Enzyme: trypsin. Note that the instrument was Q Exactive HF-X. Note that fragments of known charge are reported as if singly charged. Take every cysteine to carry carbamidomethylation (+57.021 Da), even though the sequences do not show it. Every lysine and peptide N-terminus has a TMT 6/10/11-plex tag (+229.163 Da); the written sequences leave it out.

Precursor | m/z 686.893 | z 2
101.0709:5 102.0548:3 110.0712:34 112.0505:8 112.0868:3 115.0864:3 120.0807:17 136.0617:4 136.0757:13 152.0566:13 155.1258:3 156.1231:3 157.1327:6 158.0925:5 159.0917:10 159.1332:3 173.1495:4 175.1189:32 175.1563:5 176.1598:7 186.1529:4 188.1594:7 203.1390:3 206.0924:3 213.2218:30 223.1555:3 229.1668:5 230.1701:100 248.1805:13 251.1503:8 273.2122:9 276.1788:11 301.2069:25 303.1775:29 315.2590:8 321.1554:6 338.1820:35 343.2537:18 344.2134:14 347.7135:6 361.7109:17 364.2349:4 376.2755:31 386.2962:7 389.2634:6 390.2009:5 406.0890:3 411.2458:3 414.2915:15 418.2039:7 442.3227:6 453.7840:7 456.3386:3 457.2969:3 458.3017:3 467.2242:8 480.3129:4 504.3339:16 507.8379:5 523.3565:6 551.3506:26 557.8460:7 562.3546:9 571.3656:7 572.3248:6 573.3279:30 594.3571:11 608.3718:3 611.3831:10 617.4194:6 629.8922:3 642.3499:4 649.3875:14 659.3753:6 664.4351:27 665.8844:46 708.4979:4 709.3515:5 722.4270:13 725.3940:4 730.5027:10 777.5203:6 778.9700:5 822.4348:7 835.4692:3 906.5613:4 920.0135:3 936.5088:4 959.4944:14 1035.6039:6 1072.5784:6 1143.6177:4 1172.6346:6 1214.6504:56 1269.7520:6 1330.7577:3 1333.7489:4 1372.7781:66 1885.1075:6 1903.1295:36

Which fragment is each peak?
102.0548,imm E
110.0712,imm H
112.0868,imm R-NH3
136.0757,imm Y
158.0925,y1-NH3
175.1189,y1
230.1701,intact tag
273.2122,a1
301.2069,b1
321.1554,y2-NH3
338.1820,y2
364.2349,int(LHL)
386.2962,a2
389.2634,b5 2+
414.2915,b2
453.7840,b6 2+
467.2242,y3
523.3565,a3
551.3506,b3
664.4351,b4
709.3515,y5
777.5203,b5
822.4348,y6
906.5613,b6
959.4944,y7
1035.6039,b7
1072.5784,y8
1372.7781,prec

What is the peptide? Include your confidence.
* ALHLLEEYR	0.99

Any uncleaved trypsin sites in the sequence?
No.

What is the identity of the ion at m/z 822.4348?
The ion y6 gives the peak at m/z 822.4348; it corresponds to the last 6 residues (LLEEYR), charge 1+.